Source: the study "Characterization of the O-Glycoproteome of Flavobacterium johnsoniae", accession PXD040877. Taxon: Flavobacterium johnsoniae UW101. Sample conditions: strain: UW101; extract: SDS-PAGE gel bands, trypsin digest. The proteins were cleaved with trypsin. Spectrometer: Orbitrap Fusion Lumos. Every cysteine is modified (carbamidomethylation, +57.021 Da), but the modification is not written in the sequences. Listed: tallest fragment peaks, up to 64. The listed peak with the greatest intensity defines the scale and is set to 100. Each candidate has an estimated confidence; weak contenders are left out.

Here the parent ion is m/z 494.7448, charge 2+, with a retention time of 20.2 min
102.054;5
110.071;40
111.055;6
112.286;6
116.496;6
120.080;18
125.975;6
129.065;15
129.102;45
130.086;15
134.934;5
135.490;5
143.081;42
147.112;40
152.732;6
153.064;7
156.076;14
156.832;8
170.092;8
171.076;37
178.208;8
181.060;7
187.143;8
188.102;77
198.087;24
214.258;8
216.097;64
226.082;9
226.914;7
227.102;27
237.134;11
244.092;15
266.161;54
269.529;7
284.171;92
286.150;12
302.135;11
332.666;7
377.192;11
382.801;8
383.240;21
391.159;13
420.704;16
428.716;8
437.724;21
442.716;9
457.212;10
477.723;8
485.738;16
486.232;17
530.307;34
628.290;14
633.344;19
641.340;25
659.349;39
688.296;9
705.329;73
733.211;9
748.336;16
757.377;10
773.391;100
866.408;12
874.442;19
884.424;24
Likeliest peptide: NTNEFVHK (secure)
Cleavages seen: 7 of 7; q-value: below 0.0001; From protein: Aminotransferase, class V (Fjoh_2795, A5FG50); Protein positions: 472-479; Taxon: Flavobacterium johnsoniae; Residues the ladder does not order: none
Peak annotations:
  773.391 y6
  284.171 y2
  188.102 a2
  216.097 b2
  266.161 y2-H2O
  129.102 y1-H2O
  110.071 immonium H
  147.112 y1
  659.349 y5
  530.307 y4
  641.340 y5-H2O
  198.087 b2-H2O
  437.724 y7^2
  383.240 y3
  874.442 y7
  120.080 immonium F
  486.232 precursor-NH3^2
  485.738 precursor-H2O^2
  130.086 y1-NH3
  244.092 int NE
  391.159 int NEF
  237.134 int VH
  688.296 b6-NH3
  226.082 int NE-H2O
  428.716 y7-H2O^2
  102.054 immonium E